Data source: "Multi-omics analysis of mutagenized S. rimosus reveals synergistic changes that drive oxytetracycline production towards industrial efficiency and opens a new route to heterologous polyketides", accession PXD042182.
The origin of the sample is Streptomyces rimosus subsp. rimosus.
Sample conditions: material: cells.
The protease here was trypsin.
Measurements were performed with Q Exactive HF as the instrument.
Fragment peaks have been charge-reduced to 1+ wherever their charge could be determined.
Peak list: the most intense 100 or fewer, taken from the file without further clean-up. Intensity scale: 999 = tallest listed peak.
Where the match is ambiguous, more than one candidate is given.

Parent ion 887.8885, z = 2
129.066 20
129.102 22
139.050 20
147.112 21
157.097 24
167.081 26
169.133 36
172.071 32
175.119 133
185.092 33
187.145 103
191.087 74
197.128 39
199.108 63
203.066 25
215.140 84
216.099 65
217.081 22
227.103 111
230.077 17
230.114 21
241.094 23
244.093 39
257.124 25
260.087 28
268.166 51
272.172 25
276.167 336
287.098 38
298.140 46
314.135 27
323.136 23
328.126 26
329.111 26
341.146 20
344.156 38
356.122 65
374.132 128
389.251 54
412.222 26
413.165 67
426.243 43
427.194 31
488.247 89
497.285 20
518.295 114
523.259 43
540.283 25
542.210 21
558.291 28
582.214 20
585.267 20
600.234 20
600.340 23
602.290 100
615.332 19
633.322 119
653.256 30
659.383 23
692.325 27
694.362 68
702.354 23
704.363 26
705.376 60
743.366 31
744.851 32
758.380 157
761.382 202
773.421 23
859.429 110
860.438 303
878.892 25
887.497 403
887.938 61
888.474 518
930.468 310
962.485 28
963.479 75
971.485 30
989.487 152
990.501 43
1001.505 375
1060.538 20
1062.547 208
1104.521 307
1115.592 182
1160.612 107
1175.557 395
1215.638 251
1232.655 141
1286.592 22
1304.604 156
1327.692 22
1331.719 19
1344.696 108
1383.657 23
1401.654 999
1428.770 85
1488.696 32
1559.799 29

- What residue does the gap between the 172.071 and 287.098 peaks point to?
  The gap is 115.027, which matches aspartate (D), residue mass 115.027.

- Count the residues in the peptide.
  The peptide is 17 residues long.

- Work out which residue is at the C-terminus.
  R, that is, arginine.

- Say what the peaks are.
  175.119 -> y1; 276.167 -> y2; 389.251 -> y3; 518.295 -> y4; 633.322 -> y5; 761.382 -> y6; 989.487 -> y8; 1104.521 -> y9; 1175.557 -> y10; 1304.604 -> y11; 1401.654 -> y12; 1488.696 -> y13; 744.851 -> y13++; 172.071 -> b3; 287.098 -> b4; 374.132 -> b5; 600.234 -> b7; 743.366 -> y6-H2O; 971.485 -> y8-H2O; 1286.592 -> y11-H2O; 692.325 -> y12-H2O++; 356.122 -> b5-H2O; 582.214 -> b7-H2O; 653.256 -> b8-H2O; 878.892 -> prec-H2O++; 157.097 -> internal SP-CO; 167.081 -> internal SP-H2O; 185.092 -> internal SP; 187.145 -> internal LT-CO; 197.128 -> internal LT-H2O; 199.108 -> internal PE-CO; 203.066 -> internal DS; 215.140 -> internal LT; 216.099 -> internal QD-CO; 227.103 -> internal PE; 230.077 -> internal GGD; 244.093 -> internal QD; 260.087 -> internal GDS; 298.140 -> internal PEA; 314.135 -> internal SPE; 413.165 -> internal PEAD; 542.210 -> internal PEADE

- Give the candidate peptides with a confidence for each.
  GGGDSPEADEVQDELTR
Chance of being right: 99%

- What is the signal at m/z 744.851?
  Peak m/z 744.851 -> y13++: the last 13 residues (SPEADEVQDELTR), charge 2+.

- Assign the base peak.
  The peak at m/z 1401.654 is the ion y12, which here means the last 12 residues (PEADEVQDELTR), charge 1+.